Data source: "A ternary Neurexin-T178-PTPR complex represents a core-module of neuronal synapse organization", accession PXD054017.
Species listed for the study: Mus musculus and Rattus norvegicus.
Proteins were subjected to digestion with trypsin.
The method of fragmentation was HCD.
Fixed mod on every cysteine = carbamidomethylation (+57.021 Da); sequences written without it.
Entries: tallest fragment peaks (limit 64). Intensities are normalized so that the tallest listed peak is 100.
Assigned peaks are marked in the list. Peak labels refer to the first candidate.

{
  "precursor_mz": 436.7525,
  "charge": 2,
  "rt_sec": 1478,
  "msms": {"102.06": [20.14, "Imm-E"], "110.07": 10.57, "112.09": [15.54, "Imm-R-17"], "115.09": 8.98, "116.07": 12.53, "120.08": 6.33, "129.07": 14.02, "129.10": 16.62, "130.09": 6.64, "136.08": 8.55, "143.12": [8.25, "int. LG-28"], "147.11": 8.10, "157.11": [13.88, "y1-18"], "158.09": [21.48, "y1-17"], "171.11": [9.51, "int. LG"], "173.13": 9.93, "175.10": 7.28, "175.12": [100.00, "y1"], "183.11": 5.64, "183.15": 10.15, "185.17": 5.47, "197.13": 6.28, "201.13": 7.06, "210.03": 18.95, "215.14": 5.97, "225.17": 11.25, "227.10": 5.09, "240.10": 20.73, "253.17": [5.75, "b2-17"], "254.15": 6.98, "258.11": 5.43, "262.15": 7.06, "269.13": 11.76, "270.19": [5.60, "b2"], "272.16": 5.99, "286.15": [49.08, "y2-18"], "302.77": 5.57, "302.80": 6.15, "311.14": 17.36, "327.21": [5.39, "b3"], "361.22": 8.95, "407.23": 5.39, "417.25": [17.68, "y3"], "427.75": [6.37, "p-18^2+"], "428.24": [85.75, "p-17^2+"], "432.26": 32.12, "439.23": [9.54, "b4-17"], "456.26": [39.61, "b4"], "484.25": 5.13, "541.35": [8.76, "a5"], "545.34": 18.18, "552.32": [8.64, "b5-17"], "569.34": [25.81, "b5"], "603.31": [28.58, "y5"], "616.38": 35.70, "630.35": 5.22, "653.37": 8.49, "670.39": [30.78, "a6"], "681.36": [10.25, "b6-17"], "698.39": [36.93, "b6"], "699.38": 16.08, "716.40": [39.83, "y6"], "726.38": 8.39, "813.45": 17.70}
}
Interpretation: RLGELER - 0.95
Precursor mass error: +3.3 ppm
Explained intensity: 58%
Bond coverage: 6 of 6
Observed mass: 871.490 Da
Order not fixed by the main ion series: none
Likely interfering peptide: EQALAVSR [z=2] - b2 (258.11), y2 (262.15), y3 (361.22), y4 (432.26), y5 (545.34), y6 (616.38)